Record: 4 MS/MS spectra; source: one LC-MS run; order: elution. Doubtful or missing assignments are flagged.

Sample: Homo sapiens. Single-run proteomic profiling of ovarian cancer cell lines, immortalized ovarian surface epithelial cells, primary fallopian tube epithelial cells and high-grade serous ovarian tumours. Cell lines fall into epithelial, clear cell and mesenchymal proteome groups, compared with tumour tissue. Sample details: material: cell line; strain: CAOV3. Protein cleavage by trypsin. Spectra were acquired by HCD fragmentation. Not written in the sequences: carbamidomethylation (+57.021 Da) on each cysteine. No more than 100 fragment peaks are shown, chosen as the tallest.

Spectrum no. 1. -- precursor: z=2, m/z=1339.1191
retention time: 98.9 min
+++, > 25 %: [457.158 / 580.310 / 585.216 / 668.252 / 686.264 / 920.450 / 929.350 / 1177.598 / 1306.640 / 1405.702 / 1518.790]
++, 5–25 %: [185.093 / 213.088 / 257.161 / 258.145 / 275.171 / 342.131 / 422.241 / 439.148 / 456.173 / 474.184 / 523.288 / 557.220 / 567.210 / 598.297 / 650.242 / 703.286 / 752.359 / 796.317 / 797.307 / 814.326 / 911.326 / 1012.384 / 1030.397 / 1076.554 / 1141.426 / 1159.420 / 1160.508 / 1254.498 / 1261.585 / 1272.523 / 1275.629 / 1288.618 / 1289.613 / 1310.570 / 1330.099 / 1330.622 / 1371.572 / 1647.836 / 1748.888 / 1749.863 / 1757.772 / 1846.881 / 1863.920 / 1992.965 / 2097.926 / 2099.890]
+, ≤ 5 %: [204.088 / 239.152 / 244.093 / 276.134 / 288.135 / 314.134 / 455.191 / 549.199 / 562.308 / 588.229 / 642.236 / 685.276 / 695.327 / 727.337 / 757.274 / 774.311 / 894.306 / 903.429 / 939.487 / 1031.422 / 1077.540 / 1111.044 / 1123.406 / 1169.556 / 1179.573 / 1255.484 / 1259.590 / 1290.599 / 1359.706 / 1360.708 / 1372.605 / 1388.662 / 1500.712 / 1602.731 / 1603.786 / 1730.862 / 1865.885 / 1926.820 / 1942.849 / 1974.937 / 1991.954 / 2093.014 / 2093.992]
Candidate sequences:
- (ac)-DGEDQTQDVELVETRPAGDGTFQK (very strong, 99%)
What each peak is: 244.09 is int DQ, 257.16 is y2-H2O, 258.15 is y2-NH3, 275.17 is y2, 276.13 is int FQ, 422.24 is y3, 474.18 is int EDQT, 523.29 is y4, 580.31 is y5, 752.36 is y7, 903.43 is y9-NH3, 920.45 is y9, 1012.38 is b9-H2O, 1030.40 is b9, 1076.55 is y10, 1141.43 is b10-H2O, 1177.60 is y11, 1272.52 is b11, 1288.62 is y12-H2O, 1289.61 is y12-NH3, 1306.64 is y12, 1330.10 is prec-H2O²⁺, 1405.70 is y13, 1518.79 is y14, 1647.84 is y15, 1757.77 is b15, 2097.93 is b19

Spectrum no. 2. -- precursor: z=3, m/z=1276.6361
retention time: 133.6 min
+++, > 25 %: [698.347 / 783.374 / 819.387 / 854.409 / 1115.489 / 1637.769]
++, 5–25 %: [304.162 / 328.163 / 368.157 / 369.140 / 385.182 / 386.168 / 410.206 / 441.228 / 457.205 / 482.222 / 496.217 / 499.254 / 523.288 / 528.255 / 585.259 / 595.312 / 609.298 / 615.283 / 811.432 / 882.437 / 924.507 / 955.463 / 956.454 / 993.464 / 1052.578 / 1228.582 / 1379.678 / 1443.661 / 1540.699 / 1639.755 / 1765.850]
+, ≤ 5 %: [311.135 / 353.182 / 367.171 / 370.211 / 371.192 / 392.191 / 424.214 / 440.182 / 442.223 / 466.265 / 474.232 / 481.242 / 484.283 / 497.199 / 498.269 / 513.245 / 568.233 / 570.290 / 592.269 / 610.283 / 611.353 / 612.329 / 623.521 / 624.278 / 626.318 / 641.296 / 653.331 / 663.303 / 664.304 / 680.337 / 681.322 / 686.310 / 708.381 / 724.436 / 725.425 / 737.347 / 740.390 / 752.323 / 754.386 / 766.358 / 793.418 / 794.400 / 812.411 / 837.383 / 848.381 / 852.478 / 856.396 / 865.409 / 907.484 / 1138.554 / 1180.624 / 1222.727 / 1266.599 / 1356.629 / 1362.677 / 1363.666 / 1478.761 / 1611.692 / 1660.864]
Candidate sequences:
- AQQEQLLLQKQLQQQQQQPPSQLCTAPASSHER picked at isotope +1 (very weak, 15%)
- AQQEQLLLQKQLQ(deam)QQQQQPPSQLCTAPASSHER (very weak, 15%)
- AQQEQLLLQKQLQQ(deam)QQQQPPSQLCTAPASSHER (very weak, 10%)
- AQQEQLLLQKQLQQQ(deam)QQQPPSQLCTAPASSHER (very weak, 10%)
- something unlisted (weak, 50%)
What each peak is for the first candidate: 304.16 is y2, 311.14 is b3-NH3, 328.16 is b3, 353.18 is int EQL-H2O, 368.16 is int QQE-H2O, 370.21 is int QLQ, 371.19 is int EQL, 385.18 is int QQQ, 386.17 is int QQE, 392.19 is y7²⁺, 410.21 is int QPPS, 440.18 is b4-NH3, 441.23 is y3, 457.21 is b4, 498.27 is int QLQQ, 499.25 is int QEQL, 513.25 is int QQQQ, 523.29 is int PPSQL, 528.26 is y4, 568.23 is b5-NH3, 585.26 is b5, 615.28 is y5, 680.34 is b6-H2O, 681.32 is b6-NH3, 686.31 is y6, 698.35 is b6, 766.36 is y7-NH3, 783.37 is y7, 793.42 is b7-H2O, 794.40 is b7-NH3, 811.43 is b7, 819.39 is y15²⁺, 837.38 is y8-NH3, 854.41 is y8, 907.48 is b8-NH3, 924.51 is b8, 955.46 is y9, 1052.58 is b9, 1115.49 is y10, 1228.58 is y11, 1356.63 is y12, 1379.68 is y24-NH3²⁺, 1443.66 is y13, 1478.76 is b25-NH3²⁺, 1540.70 is y14, 1637.77 is y15, 1765.85 is y16

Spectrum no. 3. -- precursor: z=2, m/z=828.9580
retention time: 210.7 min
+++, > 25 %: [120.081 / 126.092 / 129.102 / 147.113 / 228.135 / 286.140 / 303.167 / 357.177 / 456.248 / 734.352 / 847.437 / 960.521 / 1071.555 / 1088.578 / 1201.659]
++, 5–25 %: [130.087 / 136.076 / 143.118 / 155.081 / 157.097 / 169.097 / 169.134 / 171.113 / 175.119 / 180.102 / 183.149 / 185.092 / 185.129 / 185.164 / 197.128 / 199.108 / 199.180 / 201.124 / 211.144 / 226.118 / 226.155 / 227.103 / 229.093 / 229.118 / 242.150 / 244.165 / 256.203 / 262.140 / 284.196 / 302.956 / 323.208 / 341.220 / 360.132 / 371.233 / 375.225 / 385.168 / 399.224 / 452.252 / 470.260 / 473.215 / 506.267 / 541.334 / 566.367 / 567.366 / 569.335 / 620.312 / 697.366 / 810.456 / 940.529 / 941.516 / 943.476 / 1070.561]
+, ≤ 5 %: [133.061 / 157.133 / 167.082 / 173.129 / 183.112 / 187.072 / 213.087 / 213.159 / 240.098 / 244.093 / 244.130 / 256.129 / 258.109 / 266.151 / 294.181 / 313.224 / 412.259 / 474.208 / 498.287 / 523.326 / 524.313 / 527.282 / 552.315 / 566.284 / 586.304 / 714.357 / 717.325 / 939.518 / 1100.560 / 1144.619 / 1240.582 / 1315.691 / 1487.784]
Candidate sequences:
- VADK(ac)IQLINNMLDK (very strong, 98%)
What each peak is: 126.09 is K(ac)-NH3 immonium, 129.10 is y1-H2O, 130.09 is y1-NH3, 143.12 is a2, 147.11 is y1, 171.11 is b2, 187.07 is int AD, 201.12 is int LD-CO, 228.14 is int IN, 229.09 is int NN, 229.12 is int LD, 242.15 is int IQ, 244.13 is y2-H2O, 256.20 is int K(ac)I-CO, 262.14 is y2, 284.20 is int K(ac)I, 286.14 is b3, 341.22 is int LIN, 357.18 is int ADK(ac), 360.13 is int NNM, 375.23 is y3, 399.22 is int DK(ac)I, 412.26 is int K(ac)IQ, 456.25 is b4, 470.26 is int ADK(ac)I, 506.27 is y4, 527.28 is int DK(ac)IQ, 541.33 is a5, 569.34 is b5, 620.31 is y5, 717.33 is y6-NH3, 734.35 is y6, 847.44 is y7, 960.52 is y8, 1070.56 is y9-H2O, 1071.56 is y9-NH3, 1088.58 is y9, 1201.66 is y10

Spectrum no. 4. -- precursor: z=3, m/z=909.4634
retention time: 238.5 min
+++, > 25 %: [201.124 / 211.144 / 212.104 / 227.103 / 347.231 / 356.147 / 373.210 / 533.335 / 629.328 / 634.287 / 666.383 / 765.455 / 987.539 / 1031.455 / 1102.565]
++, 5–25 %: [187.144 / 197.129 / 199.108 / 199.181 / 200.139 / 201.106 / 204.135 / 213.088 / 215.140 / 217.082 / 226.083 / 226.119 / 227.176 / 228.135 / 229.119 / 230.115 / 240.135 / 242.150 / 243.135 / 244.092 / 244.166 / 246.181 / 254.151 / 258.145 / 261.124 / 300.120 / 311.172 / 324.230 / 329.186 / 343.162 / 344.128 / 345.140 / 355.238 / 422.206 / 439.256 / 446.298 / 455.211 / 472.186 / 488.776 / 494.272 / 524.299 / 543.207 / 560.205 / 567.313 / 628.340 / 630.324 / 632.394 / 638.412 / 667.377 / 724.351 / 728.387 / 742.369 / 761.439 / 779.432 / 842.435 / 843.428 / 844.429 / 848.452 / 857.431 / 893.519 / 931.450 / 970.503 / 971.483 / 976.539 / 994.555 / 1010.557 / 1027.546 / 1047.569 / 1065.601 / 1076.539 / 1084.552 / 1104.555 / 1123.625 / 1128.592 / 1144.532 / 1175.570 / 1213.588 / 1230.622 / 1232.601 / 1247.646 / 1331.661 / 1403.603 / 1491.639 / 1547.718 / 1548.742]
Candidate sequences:
- PLIDQVVQTALSETQDPEEVSVTVK picked at isotope +1 (strong, 90%)
What each peak is: 211.14 is b2, 215.14 is y4-NH3²⁺, 246.18 is y2, 324.23 is b3, 343.16 is int DQV, 345.14 is int TQD, 347.23 is y3, 356.15 is int PEE, 373.21 is int TALS, 439.26 is b4, 446.30 is y4, 455.21 is int PEEV, 494.27 is y9²⁺, 533.34 is y5, 567.31 is b5, 632.39 is y6, 666.38 is b6, 761.44 is y7, 765.46 is b7, 857.43 is y16-H2O²⁺, 893.52 is b8, 970.50 is y9-NH3, 976.54 is b9-H2O, 987.54 is y9, 994.56 is b9, 1047.57 is b10-H2O, 1065.60 is b10, 1084.55 is y10-H2O, 1102.57 is y10, 1213.59 is y11-NH3, 1230.62 is y11, 1331.66 is y12